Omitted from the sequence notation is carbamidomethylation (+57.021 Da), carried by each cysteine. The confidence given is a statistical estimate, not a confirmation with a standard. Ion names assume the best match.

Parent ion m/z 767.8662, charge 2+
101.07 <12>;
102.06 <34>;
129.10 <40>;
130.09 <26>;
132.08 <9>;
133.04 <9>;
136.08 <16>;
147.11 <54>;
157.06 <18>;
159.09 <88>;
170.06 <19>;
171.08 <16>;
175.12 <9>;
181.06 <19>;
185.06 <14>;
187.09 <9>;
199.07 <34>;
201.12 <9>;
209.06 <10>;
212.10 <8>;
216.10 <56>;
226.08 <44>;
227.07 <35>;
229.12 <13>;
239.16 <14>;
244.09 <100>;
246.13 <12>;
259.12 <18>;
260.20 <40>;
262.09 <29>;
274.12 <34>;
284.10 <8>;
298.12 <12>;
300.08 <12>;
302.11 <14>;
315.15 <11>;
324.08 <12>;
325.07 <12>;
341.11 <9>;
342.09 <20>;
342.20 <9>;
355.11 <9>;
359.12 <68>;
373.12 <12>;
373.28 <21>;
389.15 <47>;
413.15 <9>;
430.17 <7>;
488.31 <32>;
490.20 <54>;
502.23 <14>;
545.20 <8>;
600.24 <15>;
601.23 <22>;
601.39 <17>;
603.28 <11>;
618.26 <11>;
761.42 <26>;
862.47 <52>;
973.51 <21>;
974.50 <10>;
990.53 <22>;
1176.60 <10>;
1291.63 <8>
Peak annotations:
244.09	b2
159.09	imm. W
359.12	b3
216.10	a2
490.20	int. TCID
147.11	y1
862.47	y7
389.15	int. CID
226.08	b2-H2O
260.20	y2
129.10	y1-H2O
227.07	b2-NH3
102.06	imm. E
274.12	int. CI
488.31	y4
262.09	int. TC
761.42	y6
130.09	y1-NH3
990.53	y8
373.28	y3
973.51	y8-NH3
342.09	b3-NH3
601.39	y5
502.23	int. CIDI
302.11	int. DW
229.12	int. ID
246.13	int. CI-CO
101.07	imm. Q
315.15	int. WQ
1176.60	y9
341.11	b3-H2O
133.04	imm. C(cam)
342.20	int. IDI
201.12	int. ID-CO
545.20	b4
1291.63	y10
430.17	int. DWQ
Peptide candidates:
#1 NEDWQTCIDILK 0.99
Mods: only the fixed ones
Elemental formula: C66H103N17O23S
Calculated mass: 1533.7133 Da
Bond coverage: 10 of 11
Protein match: Transcription elongation factor GreA (greA, A0A0B7GV08)
Neutral mass: 1533.718 Da
Order taken from the database: N1-E2

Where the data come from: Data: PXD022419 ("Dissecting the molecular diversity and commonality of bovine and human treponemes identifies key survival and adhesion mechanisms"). Sample details: material: cell pellet. The proteins were cleaved with trypsin. These spectra were measured on Q Exactive.